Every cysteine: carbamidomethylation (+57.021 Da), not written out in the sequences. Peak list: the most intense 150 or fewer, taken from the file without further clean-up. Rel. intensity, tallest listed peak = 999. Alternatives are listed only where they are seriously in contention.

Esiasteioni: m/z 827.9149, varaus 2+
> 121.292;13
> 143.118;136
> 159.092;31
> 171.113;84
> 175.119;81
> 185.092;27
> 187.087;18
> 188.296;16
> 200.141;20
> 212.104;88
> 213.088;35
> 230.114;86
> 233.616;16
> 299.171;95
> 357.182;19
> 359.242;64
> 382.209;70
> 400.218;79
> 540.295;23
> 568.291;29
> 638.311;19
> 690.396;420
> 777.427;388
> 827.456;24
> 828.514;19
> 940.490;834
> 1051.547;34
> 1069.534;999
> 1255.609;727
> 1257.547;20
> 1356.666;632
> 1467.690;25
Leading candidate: GLQTWEYSPAYAIR (0.99)
Modifications: none
Calculated mass: 1653.8151 Da
Matched intensity: 95%
Backbone bonds with an ion: 9 of 13
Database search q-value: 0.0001
Taxon: Trichoplusia ni
Neutral mass: 1653.815 Da
Residues whose order the peaks leave open: G1-L2, P9-Y11, A12-I13
Peak assignments: 143.12 (a2) | 159.09 (immonium W) | 171.11 (b2) | 175.12 (y1) | 185.09 (internal SP) | 212.10 (internal QT-H2O) | 230.11 (internal QT) | 299.17 (b3) | 359.24 (y3) | 382.21 (b4-H2O) | 400.22 (b4) | 568.29 (b5-H2O) | 690.40 (y6) | 777.43 (y7) | 940.49 (y8) | 1069.53 (y9) | 1255.61 (y10) | 1356.67 (y11) | 1467.69 (y12-NH3)

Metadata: Species listed for the study: Spodoptera frugiperda and Trichoplusia ni. Proteolysis was carried out with trypsin. Multiply charged fragments may be listed at their singly charged m/z, since the data were charge-deconvoluted.